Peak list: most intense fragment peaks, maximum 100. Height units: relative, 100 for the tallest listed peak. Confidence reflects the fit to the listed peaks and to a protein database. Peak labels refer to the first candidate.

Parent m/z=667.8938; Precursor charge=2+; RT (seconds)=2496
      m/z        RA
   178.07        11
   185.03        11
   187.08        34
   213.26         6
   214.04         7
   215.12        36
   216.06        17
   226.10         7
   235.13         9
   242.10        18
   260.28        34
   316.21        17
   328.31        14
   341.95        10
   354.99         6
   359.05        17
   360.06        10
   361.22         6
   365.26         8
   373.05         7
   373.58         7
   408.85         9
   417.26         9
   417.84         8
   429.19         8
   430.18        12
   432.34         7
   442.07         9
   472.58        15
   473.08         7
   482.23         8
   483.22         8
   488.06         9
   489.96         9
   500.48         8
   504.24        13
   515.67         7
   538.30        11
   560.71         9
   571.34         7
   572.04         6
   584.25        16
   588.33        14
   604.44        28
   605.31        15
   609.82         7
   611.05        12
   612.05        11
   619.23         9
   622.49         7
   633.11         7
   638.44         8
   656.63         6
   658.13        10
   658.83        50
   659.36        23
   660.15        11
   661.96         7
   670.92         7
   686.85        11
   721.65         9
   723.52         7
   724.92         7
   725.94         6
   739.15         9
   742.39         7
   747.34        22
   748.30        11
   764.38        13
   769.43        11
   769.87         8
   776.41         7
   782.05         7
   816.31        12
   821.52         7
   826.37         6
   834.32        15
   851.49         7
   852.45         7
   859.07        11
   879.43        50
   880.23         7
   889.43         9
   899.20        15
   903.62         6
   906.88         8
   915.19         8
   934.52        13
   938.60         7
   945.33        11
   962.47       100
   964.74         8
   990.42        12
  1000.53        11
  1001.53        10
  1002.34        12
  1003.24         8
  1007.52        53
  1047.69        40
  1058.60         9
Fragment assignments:
ion	m/z
y2	260.28
y5	588.33
y7	852.45
b5	584.25
b6	747.34
b7	834.32
b8	962.47
y2-18	242.10
y5-17	571.34
b7-18	816.31
b9-17	1058.60
parent-18^2	658.83
b6+i	748.30
ID: RNVITYSQIIK
Reliability: good, 90%
Chemical formula: C60H103N17O17 | Cleavages seen: 6 of 10 | From protein: Rab proteins geranylgeranyltransferase component A 1 (Chm, Q9QXG2) | Species: Mus musculus

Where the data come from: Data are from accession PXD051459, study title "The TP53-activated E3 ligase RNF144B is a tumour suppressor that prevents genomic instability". The origin of the sample is Mus musculus. Recorded for this sample: material: oncogene-expressing (E1A, HRas G12V) mouse embryonic fibroblasts; genotype: control shRNA (Renilla); medium: DMEM with 10% FBS. The protease used was trypsin. Instrument and fragmentation method: Orbitrap Eclipse, HCD. MS2 resolution: low (0.5 m/z tolerance).